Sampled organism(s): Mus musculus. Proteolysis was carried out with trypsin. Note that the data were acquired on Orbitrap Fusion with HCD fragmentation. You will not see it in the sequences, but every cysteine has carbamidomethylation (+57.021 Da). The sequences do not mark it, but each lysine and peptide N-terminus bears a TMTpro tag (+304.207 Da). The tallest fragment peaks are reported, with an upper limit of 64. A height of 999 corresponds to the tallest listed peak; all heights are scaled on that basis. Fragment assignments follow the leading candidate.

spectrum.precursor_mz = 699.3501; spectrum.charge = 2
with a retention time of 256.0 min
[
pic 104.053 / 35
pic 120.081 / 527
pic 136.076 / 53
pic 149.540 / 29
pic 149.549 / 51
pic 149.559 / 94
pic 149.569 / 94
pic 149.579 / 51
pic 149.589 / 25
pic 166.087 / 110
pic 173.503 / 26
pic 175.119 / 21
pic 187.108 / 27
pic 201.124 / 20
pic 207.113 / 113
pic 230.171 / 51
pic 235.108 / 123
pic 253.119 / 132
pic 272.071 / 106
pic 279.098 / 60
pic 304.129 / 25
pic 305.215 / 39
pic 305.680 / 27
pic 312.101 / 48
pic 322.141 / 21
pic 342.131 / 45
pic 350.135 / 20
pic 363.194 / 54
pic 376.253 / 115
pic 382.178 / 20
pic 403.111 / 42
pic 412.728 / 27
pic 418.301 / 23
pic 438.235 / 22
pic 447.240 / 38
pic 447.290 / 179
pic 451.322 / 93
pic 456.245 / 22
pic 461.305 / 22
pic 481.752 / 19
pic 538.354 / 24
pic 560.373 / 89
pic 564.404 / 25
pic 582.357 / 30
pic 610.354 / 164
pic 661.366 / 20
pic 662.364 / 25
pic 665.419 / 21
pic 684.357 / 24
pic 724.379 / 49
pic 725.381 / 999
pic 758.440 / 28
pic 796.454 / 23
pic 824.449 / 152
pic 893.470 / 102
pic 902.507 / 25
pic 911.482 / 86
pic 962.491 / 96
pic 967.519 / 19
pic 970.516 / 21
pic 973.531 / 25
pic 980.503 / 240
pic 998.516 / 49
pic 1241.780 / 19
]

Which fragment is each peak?
725.381 [b4], 120.081 [immonium F], 980.503 [b7-H2O], 447.290 [b2], 610.354 [b3], 824.449 [b5], 253.119 [y2], 235.108 [y2-H2O], 376.253 [b1], 166.087 [y1], 893.470 [b6-H2O], 911.482 [b6], 279.098 [int. YD], 136.076 [immonium Y], 998.516 [b7], 305.215 [cleaved tag], 582.357 [a3], 187.108 [int. VS], 304.129 [int. SSF-H2O], 796.454 [a5], 322.141 [int. SSF], 970.516 [a7], 350.135 [int. AYD], 382.178 [y3-H2O]

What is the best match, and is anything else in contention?
* AAYDVSSFSF	0.99

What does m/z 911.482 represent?
m/z 911.482 is labelled b6, which refers to the first 6 residues (AAYDVS), charge 1+.

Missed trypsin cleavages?
No missed sites.

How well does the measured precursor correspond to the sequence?
From the calculated m/z, 699.3490, an error of +1.5 ppm follows.

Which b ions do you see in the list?
b1, b2, b3, b4, b5, b6 and b7.